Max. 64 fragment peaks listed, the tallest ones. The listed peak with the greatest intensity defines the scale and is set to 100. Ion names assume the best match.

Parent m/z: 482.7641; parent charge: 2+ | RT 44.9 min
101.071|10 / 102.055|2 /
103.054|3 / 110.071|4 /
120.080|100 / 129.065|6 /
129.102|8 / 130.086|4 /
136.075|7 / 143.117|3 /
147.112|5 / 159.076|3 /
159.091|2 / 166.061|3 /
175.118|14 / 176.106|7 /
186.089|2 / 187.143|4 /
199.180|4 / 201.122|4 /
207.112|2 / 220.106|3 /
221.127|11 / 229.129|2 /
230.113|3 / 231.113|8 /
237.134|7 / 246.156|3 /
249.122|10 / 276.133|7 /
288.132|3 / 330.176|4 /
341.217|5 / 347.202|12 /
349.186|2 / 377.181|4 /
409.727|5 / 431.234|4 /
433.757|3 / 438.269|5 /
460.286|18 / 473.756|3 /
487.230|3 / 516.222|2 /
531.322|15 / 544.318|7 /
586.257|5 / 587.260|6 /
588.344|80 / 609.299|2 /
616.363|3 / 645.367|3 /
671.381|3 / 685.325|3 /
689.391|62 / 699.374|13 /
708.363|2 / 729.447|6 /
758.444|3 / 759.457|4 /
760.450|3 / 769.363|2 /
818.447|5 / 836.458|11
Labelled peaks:
101.071  a2
120.080  F immonium
129.065  b2
159.076  TG internal
175.118  y1
221.127  FT-CO internal
229.129  y2-NH3
230.113  TGA internal
231.113  FT-H2O internal
246.156  y2
249.122  FT internal
276.133  b3
330.176  y3-NH3
347.202  y3
349.186  a4
377.181  b4
409.727  y8-H2O 2+
460.286  y4
473.756  prec-H2O 2+
487.230  b6-H2O
531.322  y5
588.344  y6
671.381  y7-H2O
689.391  y7
818.447  y8-H2O
836.458  y8
Potential peptides:
* GAFTGAITAR	0.99
Mods: none | Calculated monoisotopic mass: 963.5138 Da | Error: -0.1 ppm | Intensity explained: 72% | Cleavages seen: 8 of 9 | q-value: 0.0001 | From protein: Sigma-54 dependent transcriptional activator (VC_2137, Q9KQ66) | Species: Vibrio cholerae | Observed mass: 963.514 Da

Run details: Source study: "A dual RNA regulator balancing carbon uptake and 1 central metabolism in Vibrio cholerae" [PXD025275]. Taxonomy: Vibrio cholerae O1 biovar El Tor str. N16961. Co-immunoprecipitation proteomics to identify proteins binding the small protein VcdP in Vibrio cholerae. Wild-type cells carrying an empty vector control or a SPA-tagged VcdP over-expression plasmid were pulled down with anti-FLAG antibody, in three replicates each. Protease: trypsin. The instrument in this experiment was Q Exactive Plus; ions were fragmented by HCD.